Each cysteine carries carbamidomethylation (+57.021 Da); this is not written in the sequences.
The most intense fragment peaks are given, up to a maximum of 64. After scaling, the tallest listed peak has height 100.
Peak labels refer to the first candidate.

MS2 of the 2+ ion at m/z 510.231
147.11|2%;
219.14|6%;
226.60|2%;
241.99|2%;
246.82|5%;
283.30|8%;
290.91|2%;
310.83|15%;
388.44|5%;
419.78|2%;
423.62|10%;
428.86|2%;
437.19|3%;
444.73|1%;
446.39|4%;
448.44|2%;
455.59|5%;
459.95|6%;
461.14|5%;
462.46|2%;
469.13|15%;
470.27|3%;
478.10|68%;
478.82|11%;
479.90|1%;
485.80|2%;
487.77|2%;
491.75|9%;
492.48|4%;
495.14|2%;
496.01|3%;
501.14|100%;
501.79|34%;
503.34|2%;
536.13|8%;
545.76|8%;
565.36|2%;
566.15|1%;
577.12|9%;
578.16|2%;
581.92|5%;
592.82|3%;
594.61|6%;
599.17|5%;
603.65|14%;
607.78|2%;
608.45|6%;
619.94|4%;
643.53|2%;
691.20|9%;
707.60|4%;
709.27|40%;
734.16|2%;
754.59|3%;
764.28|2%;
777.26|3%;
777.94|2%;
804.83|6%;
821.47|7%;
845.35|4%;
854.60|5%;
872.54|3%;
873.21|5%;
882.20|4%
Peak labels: 147.11 [y1]; 709.27 [y6]; 310.83 [b2]; 873.21 [b7]; 691.20 [y6-H2O]; 501.14 [prec-H2O++]
Assignment: M[Oxidation]YTM[Oxidation]SNIK
Assignment confidence: probable
Elemental formula: C42H70N10O15S2
Theoretical neutral mass: 1018.4464 Da
Explained intensity: 33%
Bonds covered: 2 of 7
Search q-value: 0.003
Measured neutral mass: 1018.447 Da
Residues the ladder does not order: M1-Y2, T3-I7

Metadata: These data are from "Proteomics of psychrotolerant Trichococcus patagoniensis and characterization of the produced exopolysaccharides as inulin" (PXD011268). Sample origin: Trichococcus patagoniensis. Proteins were digested with trypsin. Instrument used: LTQ Orbitrap. Fragmentation used: CID. Expect fragment mass errors of up to 0.5 m/z.